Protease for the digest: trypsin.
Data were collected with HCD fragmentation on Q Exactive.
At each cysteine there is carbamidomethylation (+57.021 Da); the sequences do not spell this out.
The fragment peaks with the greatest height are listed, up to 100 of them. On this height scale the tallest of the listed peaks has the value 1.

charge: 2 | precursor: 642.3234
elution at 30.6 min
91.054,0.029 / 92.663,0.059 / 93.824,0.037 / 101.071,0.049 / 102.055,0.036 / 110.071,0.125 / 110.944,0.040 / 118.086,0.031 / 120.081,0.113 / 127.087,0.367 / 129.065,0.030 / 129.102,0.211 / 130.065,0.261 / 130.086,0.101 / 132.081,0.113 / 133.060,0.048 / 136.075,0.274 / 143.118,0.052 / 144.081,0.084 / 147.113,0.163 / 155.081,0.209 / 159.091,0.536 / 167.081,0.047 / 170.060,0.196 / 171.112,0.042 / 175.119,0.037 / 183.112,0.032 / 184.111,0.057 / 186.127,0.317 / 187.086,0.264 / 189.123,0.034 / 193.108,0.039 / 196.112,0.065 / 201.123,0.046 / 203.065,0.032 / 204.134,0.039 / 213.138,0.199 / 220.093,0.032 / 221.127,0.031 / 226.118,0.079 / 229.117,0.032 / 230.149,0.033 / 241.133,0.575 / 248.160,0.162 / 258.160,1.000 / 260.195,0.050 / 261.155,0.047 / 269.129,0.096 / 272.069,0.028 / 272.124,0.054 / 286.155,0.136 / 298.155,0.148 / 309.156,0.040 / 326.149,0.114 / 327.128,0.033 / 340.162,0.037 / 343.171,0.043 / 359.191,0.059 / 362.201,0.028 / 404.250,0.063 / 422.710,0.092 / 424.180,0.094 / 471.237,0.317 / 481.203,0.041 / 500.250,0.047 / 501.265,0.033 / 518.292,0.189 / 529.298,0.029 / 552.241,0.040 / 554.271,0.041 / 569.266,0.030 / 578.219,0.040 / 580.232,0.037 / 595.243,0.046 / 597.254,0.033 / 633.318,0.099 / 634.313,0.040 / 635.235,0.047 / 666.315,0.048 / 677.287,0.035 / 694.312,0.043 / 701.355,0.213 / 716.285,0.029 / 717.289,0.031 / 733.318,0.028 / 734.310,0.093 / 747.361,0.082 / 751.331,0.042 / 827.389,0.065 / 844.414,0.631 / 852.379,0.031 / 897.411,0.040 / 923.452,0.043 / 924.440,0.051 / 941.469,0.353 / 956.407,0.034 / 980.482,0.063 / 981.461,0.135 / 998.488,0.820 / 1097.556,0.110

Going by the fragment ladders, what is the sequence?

The precursor ion (m/z 642.3234, charge 2+) has a neutral mass of 1282.632 Da.

y ladder, starting at 19.018 for water plus a proton, read from the C-terminus:
y1 147.113: +128.095 = K
y2 248.160: +101.047 = T
y(n) 404.250: +156.090 = a mass that would fit R, or G + V
y(n) 518.292: +114.042 = N
y(n) 633.318: +115.026 = D
y(n) 747.361: +114.043 = N
y(n) 844.414: +97.053 = P
y(n) 941.469: +97.055 = P
y(n) 998.488: +57.019 = G
y(n) 1097.556: +99.068 = V
Delta mass, final y ion to intact peptide (MH+): 186.08 = W

Result: WVGPPNDN[gap 156.090]TK, incomplete where a mass is shown.

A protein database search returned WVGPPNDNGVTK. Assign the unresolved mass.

156.090: GV, 156.090 by calculation
The peptide's calculated mass is 1282.631 Da.

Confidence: firm, 99%
Fragment assignments: internal-GP-CO = 127.087 | y1-H2O = 129.102 | y1-NH3 = 130.086 | y1 = 147.113 | internal-GP = 155.081 | Imm-W = 159.091 | internal-VT-H2O = 183.112 | internal-VT = 201.123 | y2-H2O = 230.149 | y2 = 248.160 | a2 = 258.160 | b2 = 286.155 | internal-PPN = 309.156 | internal-PND = 327.128 | y4 = 404.250 | y8 2+ = 422.710 | internal-PPND = 424.180 | y9 2+ = 471.237 | y5-NH3 = 501.265 | y5 = 518.292 | internal-PPNDNG = 595.243 | y6 = 633.318 | y7 = 747.361 | y8-NH3 = 827.389 | y8 = 844.414 | y9-H2O = 923.452 | y9-NH3 = 924.440 | y9 = 941.469 | y10-H2O = 980.482 | y10-NH3 = 981.461 | y10 = 998.488 | y11 = 1097.556